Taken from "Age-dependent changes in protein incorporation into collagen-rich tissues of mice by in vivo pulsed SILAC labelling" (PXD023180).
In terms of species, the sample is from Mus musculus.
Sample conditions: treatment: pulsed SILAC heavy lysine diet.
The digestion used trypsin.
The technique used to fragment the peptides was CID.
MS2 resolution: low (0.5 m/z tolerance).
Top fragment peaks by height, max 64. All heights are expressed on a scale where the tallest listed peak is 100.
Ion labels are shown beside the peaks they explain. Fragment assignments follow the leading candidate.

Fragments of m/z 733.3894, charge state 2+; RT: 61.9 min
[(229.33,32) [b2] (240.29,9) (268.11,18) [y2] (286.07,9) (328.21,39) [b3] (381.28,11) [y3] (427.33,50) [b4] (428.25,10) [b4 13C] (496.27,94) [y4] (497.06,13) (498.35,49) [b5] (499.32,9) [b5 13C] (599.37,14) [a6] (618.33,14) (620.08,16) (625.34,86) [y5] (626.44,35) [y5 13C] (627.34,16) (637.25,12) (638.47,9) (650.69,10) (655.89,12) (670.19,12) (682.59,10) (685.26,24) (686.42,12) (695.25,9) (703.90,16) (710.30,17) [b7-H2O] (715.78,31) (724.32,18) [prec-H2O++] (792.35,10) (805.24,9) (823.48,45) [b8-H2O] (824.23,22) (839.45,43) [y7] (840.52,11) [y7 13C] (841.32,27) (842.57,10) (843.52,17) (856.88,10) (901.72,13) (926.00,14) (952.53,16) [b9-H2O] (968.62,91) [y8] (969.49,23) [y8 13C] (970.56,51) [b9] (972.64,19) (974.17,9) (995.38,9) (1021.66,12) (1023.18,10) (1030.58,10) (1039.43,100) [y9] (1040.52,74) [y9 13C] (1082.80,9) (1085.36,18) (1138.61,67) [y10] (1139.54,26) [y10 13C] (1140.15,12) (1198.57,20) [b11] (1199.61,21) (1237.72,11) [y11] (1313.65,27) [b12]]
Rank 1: DIVVAETLEDLDK(+6) (99%)
Modified residues: a heavy SILAC label on K13; Precursor error: -0.8 ppm; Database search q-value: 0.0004; From protein: Reticulocalbin-3 (Rcn3, Q8BH97); Position in protein: 202-214; Protein's organism: Mus musculus